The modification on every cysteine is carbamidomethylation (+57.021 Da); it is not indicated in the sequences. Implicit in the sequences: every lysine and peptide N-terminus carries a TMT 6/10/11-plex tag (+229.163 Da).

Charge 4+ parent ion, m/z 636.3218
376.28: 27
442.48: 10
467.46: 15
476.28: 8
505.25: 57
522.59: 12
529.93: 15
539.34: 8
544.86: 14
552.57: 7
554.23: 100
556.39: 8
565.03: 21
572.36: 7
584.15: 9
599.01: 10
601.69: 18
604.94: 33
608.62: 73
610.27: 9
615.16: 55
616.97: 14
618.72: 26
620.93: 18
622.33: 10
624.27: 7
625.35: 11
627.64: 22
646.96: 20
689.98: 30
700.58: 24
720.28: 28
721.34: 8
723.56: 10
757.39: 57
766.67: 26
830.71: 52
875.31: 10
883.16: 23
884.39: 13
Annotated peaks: 476.28 y4, 604.94 y5 +E, 720.28 y6 +D, 883.16 y7 +Y, 572.36 y9²⁺ +LF, 757.39 b12²⁺, 830.71 b13²⁺ +F, 554.23 b13³⁺, 700.58 b11²⁺ or y18³⁺, 721.34 y6 M+1
Best match: GRRPEHGGPPELFYDETEAR (fairly high)
PTMs: only the fixed ones; Theoretical neutral mass: 2541.2563 Da; Precursor mass error: +0.7 ppm; Backbone bonds with an ion: 6 of 19; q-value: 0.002; Taxon: Homo sapiens

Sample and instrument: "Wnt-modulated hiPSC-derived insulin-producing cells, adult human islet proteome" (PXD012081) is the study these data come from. Sample origin: Homo sapiens. Sample conditions: run type: fraction series; material: hiPSC-derived pancreatic endocrine cells and adult pancreatic islets (mixed in TMT pool); extract: basic pH reversed-phase peptide fraction. The digest was prepared with trypsin. For these measurements the instrument was Orbitrap Fusion and fragmentation was done by CID. Low-resolution MS/MS; allow 0.5 m/z on fragment masses.